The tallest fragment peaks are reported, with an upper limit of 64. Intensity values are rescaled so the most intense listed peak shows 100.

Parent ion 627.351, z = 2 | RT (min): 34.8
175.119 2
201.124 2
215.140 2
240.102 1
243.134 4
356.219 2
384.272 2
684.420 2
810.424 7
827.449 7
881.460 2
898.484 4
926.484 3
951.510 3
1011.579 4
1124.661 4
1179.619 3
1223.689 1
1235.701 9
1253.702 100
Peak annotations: 175.119 y1; 827.449 y7; 898.484 y8; 1011.579 y9; 1124.661 y10; 243.134 b2; 356.219 b3; 810.424 y7-NH3; 881.460 y8-NH3; 215.140 a2; 1253.702 precursor
Proposed peptide: EIIAPSPQRSR
Est. probability: 99%
Theoretical neutral mass: 1252.6888 Da
Share of listed intensity explained: 84%
Bond coverage: 5 of 10
Protein: Eukaryotic translation initiation factor 2-alpha kinase 3 (EIF2AK3, Q9NZJ5)
Protein positions: 710-720
Organism: Homo sapiens
Precursor neutral mass: 1252.687 Da
Order not shown by the fragments: P5-S10

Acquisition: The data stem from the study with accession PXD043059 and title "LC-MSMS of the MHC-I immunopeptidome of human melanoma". The specimen is from Homo sapiens. Conditions of this sample: extract: MHC class I immunoprecipitated peptides. Data were acquired on peptides that had not been treated with a protease. The mass spectrometer was orbitrap.